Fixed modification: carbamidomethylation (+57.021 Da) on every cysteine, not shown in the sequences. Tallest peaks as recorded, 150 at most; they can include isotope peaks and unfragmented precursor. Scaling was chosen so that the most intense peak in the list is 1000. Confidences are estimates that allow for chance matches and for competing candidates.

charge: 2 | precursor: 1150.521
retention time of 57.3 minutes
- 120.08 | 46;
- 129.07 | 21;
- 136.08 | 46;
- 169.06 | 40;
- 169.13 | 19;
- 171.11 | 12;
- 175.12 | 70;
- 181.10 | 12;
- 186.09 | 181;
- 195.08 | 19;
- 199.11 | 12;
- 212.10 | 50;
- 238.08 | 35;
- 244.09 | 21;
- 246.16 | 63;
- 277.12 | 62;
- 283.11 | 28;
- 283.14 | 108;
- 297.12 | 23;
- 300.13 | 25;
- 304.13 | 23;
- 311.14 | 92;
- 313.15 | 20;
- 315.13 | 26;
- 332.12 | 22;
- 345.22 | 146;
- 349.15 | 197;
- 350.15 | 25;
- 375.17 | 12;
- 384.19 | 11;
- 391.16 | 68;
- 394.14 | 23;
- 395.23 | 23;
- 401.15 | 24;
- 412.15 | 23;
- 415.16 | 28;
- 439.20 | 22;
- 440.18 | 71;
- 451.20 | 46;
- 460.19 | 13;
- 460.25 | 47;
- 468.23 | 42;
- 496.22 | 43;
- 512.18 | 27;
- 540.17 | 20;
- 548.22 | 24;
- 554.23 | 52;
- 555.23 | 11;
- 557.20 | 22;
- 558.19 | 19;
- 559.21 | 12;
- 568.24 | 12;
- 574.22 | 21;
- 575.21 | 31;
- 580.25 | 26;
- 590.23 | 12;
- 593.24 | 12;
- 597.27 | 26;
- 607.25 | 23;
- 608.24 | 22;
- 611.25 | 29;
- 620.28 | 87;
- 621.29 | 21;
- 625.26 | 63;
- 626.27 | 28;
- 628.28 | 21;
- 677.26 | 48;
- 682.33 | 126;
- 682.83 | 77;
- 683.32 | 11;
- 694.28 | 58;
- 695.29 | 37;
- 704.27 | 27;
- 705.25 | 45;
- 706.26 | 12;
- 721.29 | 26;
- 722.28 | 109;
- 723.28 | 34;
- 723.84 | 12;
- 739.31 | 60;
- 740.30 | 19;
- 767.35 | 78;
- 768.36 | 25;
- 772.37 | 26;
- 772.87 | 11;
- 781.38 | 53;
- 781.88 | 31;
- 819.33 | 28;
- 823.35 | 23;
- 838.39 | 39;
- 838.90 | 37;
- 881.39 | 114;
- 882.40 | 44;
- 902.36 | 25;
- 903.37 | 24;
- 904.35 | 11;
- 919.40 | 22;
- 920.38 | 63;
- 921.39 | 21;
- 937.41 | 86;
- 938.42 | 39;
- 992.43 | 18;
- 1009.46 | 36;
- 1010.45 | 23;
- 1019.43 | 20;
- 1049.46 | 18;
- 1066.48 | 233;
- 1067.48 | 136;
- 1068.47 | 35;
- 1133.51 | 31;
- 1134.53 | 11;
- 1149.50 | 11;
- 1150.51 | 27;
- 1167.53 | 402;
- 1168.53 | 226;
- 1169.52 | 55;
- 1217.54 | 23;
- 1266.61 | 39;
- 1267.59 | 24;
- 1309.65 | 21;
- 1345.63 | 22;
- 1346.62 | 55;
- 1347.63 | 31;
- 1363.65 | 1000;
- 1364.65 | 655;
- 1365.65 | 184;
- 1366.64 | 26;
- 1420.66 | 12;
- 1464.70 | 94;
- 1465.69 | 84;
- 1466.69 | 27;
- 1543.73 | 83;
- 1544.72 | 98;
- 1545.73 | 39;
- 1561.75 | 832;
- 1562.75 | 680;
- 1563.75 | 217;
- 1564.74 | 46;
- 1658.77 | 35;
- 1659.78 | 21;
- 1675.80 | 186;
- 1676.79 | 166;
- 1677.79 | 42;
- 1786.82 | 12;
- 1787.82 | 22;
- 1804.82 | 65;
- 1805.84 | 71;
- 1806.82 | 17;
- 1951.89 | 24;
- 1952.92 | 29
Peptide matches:
1) GQYFENPTPVTGQNFCDVAR	confident
Calculated mass: 2299.0328 Da | Explained intensity: 87% | Bond coverage: 17 of 19 | Observed mass: 2299.027 Da | Order not fixed by the main ion series: G1-Q2, P9-V10
Fragment annotation:
ion	m/z
y1 +R	175.12
y2 +A	246.16
y3 +V	345.22
y4 +D	460.25
y5 +C	620.28
y6 +F	767.35
y7 +N	881.39
y8 +Q	1009.46
y9 +G	1066.48
y10 +T	1167.53
y12 +PV	1363.65
y12^2+	682.33
y13 +T	1464.70
y14 +P	1561.75
y14^2+	781.38
y15 +N	1675.80
y15^2+	838.39
y16 +E	1804.82
y17 +F	1951.89
b2 +GQ	186.09
b3 +Y	349.15
b4 +F	496.22
b5 +E	625.26
b6 +N	739.31
b8 +PT	937.41
y8-NH3	992.43
y12-H2O	1345.63
y12-NH3	1346.62
y13-H2O^2+	723.84
y14-H2O	1543.73
y14-NH3	1544.72
y14-H2O^2+	772.37
y15-NH3	1658.77
y16-H2O	1786.82
y16-NH3	1787.82
b2-NH3	169.06
b3-NH3	332.12
b5-H2O	607.25
b5-NH3	608.24
b6-H2O	721.29
b6-NH3	722.28
b7-NH3	819.33
b8-H2O	919.40
b8-NH3	920.38
a4	468.23
int(VA)	171.11
int(PT-H2O)	181.10
int(PT)	199.11
int(NP)	212.10
int(EN)	244.09
int(FE)	277.12
int(YF-CO)	283.14
int(GQN)	300.13
int(YF)	311.14
int(NPT)	313.15
int(FEN)	391.16
int(PTPV)	395.23
int(QYF)	439.20
int(YFE)	440.18
int(YFEN)	554.23
Imm-F	120.08
Imm-Y	136.08
b3 13C	350.15
int(YFEN) 13C	555.23
y5 13C	621.29
b5 13C	626.27
y12^2+ 13C	682.83
y12^2+ 13C2	683.32
b6-NH3 13C	723.28
y6 13C	768.36
y14-H2O^2+ 13C	772.87
y14^2+ 13C	781.88
y15^2+ 13C	838.90
y7 13C	882.40
b8-NH3 13C	921.39
y8 13C	1010.45
y9 13C	1067.48
y9 13C2	1068.47
y10 13C	1168.53
y10 13C2	1169.52
y12-NH3 13C	1347.63
y12 13C	1364.65
y12 13C2	1365.65
y12 13C3	1366.64
y13 13C	1465.69
y13 13C2	1466.69
y14-NH3 13C	1545.73
y14 13C	1562.75
y14 13C2	1563.75
y14 13C3	1564.74
y15-NH3 13C	1659.78
y15 13C	1676.79
y15 13C2	1677.79
y16 13C	1805.84

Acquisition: Cleaved with trypsin. Data were collected with HCD fragmentation on Q Exactive.